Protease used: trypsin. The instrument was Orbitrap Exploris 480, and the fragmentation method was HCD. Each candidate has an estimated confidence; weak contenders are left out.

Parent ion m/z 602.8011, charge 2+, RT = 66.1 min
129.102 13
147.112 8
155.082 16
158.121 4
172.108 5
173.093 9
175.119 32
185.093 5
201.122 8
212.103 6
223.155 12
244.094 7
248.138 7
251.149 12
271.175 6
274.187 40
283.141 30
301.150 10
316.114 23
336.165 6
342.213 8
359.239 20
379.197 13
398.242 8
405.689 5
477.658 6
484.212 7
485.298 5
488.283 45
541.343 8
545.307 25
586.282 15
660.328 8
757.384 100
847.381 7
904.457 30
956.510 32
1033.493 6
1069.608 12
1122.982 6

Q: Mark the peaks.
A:
y1+	175.119
y2+	274.187
y4+	488.283
y5+	545.307
y6+	660.328
y7+	757.384
y7++	379.197
y8+	904.457
b2+	173.093
b3+	301.150
b2-H2O+	155.082
b3-H2O+	283.141

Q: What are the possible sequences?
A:
1. ATQFPDGVDVR | 99%

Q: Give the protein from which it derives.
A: Lysosomal phospholipase A and acyltransferase (Pla2g15, Q8VEB4), residues 104 to 114.

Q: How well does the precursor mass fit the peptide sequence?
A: Theory gives m/z 602.8015; the error is then -0.6 ppm.

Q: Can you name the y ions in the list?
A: y1, y2, y4, y5, y6, y7 and y8.

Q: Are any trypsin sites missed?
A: Zero missed sites.